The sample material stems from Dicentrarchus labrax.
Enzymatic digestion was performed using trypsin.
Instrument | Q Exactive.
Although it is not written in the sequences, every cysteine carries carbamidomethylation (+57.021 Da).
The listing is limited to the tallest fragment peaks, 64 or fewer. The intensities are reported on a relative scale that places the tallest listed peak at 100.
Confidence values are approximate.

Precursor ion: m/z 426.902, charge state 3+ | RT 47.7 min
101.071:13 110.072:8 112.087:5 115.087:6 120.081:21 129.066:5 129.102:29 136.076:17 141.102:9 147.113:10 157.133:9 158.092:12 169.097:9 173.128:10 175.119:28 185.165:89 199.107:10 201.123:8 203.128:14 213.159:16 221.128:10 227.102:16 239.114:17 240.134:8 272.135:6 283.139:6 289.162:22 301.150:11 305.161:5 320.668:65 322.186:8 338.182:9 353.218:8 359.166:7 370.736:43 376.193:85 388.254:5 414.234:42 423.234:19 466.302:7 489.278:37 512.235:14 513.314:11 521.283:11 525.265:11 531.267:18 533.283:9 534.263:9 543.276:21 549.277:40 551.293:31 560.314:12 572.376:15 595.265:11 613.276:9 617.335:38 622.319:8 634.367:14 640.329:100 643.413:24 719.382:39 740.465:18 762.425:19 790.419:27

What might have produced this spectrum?
RFGTSLGALSGGR
Probability correct: 99%

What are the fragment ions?
376.19 is y4, 549.28 is b5, 719.38 is b7, 617.34 is y7, 489.28 is y5, 175.12 is y1, 790.42 is b8, 289.16 is y3, 120.08 is imm F, 762.43 is a8, 531.27 is b5-H2O, 158.09 is y1-NH3, 560.31 is y6, 521.28 is a5, 359.17 is y4-NH3, 272.14 is y3-NH3, 112.09 is imm R-NH3
Likely co-fragmented peptide: THVGMSIQTFR (3+, m/z 426.22): 239.11 is b2, 322.19 is y2, 338.18 is b3, 423.23 is y3, 551.29 is y4, 613.28 is b6